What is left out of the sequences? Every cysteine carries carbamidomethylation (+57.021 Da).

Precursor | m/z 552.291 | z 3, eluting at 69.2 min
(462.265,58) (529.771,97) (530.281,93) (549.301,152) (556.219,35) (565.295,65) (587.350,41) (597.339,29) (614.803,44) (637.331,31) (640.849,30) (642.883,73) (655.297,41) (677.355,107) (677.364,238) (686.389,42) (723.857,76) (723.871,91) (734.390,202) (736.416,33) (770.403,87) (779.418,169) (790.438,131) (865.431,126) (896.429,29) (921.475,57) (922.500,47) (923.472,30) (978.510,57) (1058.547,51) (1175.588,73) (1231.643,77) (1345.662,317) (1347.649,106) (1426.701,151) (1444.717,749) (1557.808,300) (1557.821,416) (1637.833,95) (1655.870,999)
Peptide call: PLVDTAHMLQSISSR 99%
PTMs: none
Formula: C70H119N21O23S
Cleavages seen: 10 of 14
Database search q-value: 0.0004
Source protein: Phage protein (A0A6M4B773)
Location: 177-191
Neutral mass: 1653.851 Da
Order not fixed by the main ion series: D4-T5, I12-R15
Labelled peaks:
(462.265,58) [y4] (529.771,97) [y9++] (530.281,93) [none] (549.301,152) [y5] (556.219,35) [none] (565.295,65) [y10++] (587.350,41) [none] (597.339,29) [none] (614.803,44) [none] (637.331,31) [none] (640.849,30) [none] (642.883,73) [none] (655.297,41) [none] (677.355,107) [y6] (677.364,238) [none] (686.389,42) [none] (723.857,76) [none] (723.871,91) [none] (734.390,202) [b7] (736.416,33) [none] (770.403,87) [y14-H2O++] (779.418,169) [y14++] (790.438,131) [y7] (865.431,126) [b8] (896.429,29) [none] (921.475,57) [y8] (922.500,47) [none] (923.472,30) [none] (978.510,57) [b9] (1058.547,51) [y9] (1175.588,73) [b11-H2O] (1231.643,77) [none] (1345.662,317) [y12] (1347.649,106) [none] (1426.701,151) [y13-H2O] (1444.717,749) [y13] (1557.808,300) [y14] (1557.821,416) [none] (1637.833,95) [none] (1655.870,999) [none]

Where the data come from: Proteolytic enzyme: trypsin. Instrument | timsTOF HT.